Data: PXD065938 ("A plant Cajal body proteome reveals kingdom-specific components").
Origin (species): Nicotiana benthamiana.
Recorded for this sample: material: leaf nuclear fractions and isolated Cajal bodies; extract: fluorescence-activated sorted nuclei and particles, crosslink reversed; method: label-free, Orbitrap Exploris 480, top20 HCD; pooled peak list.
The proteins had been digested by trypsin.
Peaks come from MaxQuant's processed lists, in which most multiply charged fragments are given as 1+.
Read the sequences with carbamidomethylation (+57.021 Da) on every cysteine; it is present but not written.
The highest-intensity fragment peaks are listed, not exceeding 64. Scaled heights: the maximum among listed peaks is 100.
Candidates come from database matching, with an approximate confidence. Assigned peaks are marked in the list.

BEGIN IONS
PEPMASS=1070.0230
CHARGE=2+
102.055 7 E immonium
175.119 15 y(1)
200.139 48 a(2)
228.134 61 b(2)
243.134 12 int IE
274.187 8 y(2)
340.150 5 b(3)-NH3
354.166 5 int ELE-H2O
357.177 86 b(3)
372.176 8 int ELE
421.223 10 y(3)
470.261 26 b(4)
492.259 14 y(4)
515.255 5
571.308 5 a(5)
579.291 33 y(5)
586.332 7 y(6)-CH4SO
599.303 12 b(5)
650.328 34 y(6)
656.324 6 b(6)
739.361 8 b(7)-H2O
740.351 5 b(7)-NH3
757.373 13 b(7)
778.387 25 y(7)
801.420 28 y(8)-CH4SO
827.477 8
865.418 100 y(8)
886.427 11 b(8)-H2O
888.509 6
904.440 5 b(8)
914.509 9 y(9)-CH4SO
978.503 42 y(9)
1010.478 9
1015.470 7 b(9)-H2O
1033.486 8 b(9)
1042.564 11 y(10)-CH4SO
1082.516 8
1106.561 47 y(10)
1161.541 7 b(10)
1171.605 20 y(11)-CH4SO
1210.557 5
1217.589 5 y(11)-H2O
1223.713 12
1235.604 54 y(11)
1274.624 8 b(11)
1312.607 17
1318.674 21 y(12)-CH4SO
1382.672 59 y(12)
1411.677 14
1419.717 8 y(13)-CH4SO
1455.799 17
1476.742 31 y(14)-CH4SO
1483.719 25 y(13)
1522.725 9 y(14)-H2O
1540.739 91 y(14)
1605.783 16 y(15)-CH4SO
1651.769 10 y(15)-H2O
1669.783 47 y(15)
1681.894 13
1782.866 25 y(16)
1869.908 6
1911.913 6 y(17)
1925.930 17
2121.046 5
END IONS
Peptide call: NIELEGTFEQISQASAM[Oxidation]VR
Conf.: 99%
Molecular formula: C90H147N25O33S | Theoretical neutral mass: 2138.0314 Da | Precursor mass error: +0.0 ppm | Backbone bonds with an ion: 17 of 18 | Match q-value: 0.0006